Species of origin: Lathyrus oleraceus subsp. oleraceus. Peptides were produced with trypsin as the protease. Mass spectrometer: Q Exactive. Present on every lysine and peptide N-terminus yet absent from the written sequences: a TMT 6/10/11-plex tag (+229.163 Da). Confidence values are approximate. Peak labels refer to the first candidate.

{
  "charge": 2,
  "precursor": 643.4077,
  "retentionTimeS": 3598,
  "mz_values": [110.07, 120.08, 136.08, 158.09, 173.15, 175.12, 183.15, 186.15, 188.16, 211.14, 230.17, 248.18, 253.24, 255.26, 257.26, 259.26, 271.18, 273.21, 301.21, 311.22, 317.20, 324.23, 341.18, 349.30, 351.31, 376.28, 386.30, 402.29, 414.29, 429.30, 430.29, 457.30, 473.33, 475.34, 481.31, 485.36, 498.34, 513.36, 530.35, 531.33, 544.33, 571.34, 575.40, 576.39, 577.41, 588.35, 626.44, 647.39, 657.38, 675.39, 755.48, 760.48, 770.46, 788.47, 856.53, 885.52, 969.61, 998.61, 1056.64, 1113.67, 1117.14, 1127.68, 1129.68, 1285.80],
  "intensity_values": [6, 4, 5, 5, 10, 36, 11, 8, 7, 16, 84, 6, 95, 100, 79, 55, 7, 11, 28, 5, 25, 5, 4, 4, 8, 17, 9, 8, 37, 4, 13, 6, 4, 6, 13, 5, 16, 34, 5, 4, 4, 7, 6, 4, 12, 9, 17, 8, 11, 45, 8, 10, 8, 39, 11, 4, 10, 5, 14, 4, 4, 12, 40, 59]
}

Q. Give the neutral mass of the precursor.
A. 1284.801 Da, the result of (m/z minus 1.00728) times 2.

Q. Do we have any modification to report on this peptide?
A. Nope.

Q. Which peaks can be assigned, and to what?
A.
* 175.12 = y1 +R
* 498.34 = y4 +PLI
* 755.48 = y7 +GSL
* 856.53 = y8 +T
* 969.61 = y9 +I
* 317.20 = b1 +S
* 430.29 = b2 +I
* 531.33 = b3 +T
* 588.35 = b4 +G
* 675.39 = b5 +S
* 788.47 = b6 +L
* 885.52 = b7 +P
* 998.61 = b8 +L
* 158.09 = y1-NH3
* 271.18 = y2-NH3
* 481.31 = y4-NH3
* 657.38 = b5-H2O
* 770.46 = b6-H2O
* 402.29 = a2
* 647.39 = a5
* 760.48 = a6
* 1285.80 = precursor
* 324.23 = internal-LPL
* 230.17 = cleaved tag

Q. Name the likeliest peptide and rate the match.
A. SITGSLPLIR
Reliability: 0.99

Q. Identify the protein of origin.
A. Acetylornithine deacetylase (KIW84_025082, A0A9D4YN36, Pisum sativum), residues 381 to 390; number of other genes with the same peptide: 1.

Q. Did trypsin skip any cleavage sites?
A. No site was missed.

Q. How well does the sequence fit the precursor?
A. Calc. m/z 643.4057, error +3.1 ppm.